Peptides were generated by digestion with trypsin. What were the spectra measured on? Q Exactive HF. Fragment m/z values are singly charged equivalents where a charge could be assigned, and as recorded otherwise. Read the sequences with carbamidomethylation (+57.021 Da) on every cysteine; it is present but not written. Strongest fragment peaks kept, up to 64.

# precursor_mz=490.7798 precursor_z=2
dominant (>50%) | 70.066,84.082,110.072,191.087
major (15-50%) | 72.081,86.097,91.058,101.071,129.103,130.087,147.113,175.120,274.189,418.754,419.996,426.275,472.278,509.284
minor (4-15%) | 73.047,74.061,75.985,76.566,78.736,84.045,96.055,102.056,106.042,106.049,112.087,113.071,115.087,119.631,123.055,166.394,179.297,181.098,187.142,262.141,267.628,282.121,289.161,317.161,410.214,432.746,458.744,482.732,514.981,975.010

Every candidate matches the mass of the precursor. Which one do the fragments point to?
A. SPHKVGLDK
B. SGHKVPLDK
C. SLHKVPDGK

B, sequence SGHKVPLDK. Match counts for b and y ions: 2 for A, 7 for B and 1 for C.

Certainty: firm
Fragment assignments:
110.072 imm(H)
84.082 imm(K-NH3)
70.066 imm(P)
129.103 y_1-H2O
147.113 y_1
86.097 imm(L/I)
472.278 y_4
72.081 imm(V)
509.284 b_5
130.087 y_1-NH3
418.754 y_7^2
262.141 y_2
410.214 b_4
282.121 b_3